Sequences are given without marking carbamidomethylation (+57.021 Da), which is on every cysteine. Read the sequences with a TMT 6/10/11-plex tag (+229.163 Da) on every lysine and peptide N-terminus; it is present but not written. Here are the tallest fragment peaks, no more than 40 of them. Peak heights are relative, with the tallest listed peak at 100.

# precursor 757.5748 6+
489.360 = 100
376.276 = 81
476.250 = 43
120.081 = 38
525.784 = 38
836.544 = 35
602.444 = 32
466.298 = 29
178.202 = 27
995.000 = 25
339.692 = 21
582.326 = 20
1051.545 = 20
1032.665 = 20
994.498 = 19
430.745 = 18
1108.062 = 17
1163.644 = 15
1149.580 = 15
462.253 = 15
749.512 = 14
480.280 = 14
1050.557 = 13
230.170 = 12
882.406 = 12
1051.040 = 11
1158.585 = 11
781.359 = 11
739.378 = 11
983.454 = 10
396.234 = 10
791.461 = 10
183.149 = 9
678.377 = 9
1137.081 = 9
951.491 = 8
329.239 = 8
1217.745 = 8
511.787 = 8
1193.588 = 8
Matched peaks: [(376.276, "y1"), (489.360, "y2"), (602.444, "y3"), (749.512, "y4"), (836.544, "y5"), (1032.665, "y7"), (1217.745, "y9"), (329.239, "b1"), (466.298, "b2"), (678.377, "b4"), (339.692, "b4 2+"), (791.461, "b5"), (396.234, "b5 2+"), (951.491, "b6"), (476.250, "b6 2+"), (1050.557, "b7"), (525.784, "b7 2+"), (1163.644, "b8"), (582.326, "b8 2+"), (994.498, "b15 2+"), (1051.040, "b16 2+"), (1108.062, "b17 2+"), (1158.585, "b18 2+"), (1149.580, "b18-H2O 2+"), (120.081, "Imm-F"), (230.170, "cleaved tag"), (995.000, "b15 2+ isotope"), (1051.545, "b16 2+ isotope")]
Top hit: VHPDLCVIWVDAHTDINTPLTTSSGNLHGQPVSFLLK
Estimated confidence: 99%
Molecular formula: C199[13C]8H325N51[15N]2O59S; Calculated mass: 4539.3990 Da; Precursor error: +1.4 ppm; Cleavages seen: 18 of 36; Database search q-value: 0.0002; From protein: Arginase-1 (Arg1, Q61176); Protein positions: 114-150; Species: Mus musculus; Measured neutral mass: 4539.405 Da

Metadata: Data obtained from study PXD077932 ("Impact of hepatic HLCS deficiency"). Species sampled: Mus musculus. Sample details: run type: fraction series; material: liver; genotype: Hlcs floxed; time: 24 h fasted; tmt mix: eGFP-injected control and iCre-injected Hlcs liver knockout; fraction: 11. Protease used: trypsin. Fragmentation was carried out by HCD, with Orbitrap Fusion Lumos as the instrument.